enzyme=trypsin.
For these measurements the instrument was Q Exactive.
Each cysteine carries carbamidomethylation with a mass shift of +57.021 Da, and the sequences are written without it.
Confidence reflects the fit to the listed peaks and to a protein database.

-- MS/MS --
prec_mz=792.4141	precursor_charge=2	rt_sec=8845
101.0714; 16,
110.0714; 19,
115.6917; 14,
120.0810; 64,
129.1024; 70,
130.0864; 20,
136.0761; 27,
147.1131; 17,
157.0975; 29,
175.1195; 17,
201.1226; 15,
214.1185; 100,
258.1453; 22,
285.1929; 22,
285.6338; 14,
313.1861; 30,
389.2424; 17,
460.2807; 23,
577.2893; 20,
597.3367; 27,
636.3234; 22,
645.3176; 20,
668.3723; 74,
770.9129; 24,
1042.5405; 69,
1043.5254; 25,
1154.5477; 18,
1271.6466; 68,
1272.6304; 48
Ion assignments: {"147.1131": "y1 +K", "389.2424": "y3 +LE", "460.2807": "y4 +A", "597.3367": "y5 +H", "668.3723": "y6 +A", "1042.5405": "y9 +CTI", "1271.6466": "y11 +TQ", "636.3234": "y11++", "157.0975": "b1 +(carb)-L", "214.1185": "b2 +G", "313.1861": "b3 +V", "130.0864": "y1-NH3", "258.1453": "y2-H2O", "577.2893": "y10-NH3++", "129.1024": "a1", "285.1929": "a3", "201.1226": "internal VT", "101.0714": "imm Q", "110.0714": "imm H"}
Peptide candidates:
1. (carb)-LGVTQCTIAHALEK, 0.85
Modified residues: carbamylation on the N-terminus; Precursor mass error: -0.1 ppm; Bonds covered: 9 of 13; Observed mass: 1582.814 Da; Residues whose order the peaks leave open: T4-Q5, C6-I8, L12-E13